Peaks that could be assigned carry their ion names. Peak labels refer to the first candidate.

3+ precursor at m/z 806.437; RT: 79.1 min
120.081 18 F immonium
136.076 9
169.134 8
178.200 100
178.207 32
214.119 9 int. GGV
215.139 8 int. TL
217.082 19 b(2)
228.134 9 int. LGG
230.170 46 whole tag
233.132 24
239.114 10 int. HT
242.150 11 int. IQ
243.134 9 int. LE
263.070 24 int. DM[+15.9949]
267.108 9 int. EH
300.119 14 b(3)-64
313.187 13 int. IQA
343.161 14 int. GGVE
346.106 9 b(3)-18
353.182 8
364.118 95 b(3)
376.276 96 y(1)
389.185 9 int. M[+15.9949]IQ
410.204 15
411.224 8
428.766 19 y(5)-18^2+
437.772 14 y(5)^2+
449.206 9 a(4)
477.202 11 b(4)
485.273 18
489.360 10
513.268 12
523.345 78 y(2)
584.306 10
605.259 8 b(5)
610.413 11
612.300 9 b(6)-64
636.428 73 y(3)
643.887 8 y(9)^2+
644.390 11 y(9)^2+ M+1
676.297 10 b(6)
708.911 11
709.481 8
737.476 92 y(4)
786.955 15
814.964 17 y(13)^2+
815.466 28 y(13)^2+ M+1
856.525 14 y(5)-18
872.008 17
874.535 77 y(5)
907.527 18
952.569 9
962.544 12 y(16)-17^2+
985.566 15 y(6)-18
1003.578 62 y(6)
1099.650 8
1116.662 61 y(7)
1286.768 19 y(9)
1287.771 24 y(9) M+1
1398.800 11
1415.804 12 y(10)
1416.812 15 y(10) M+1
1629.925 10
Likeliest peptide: TDM[+15.9949]IQALGGVEGILEHTLFK[+229.1629] (prob. 99%)
Modifications: oxidation on M3 and a TMT 6/10/11-plex tag on K20
Formula: C105[13C]4H178N25[15N]O33S
Calculated monoisotopic mass: 2416.2875 Da
Explained intensity: 75%
Bond coverage: 15 of 19
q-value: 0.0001

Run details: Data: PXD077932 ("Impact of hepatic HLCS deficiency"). The biological source of the sample is Mus musculus. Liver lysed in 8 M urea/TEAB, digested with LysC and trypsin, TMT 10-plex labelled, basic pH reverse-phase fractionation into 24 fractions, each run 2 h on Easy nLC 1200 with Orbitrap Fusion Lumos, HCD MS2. Sample details: run type: fraction series; material: liver; genotype: Hlcs floxed; time: 24 h fasted; tmt mix: eGFP-injected control and iCre-injected Hlcs liver knockout; fraction: 4. The protein sample was treated with trypsin for digestion. Fragmentation by HCD; spectra measured on Orbitrap Fusion Lumos.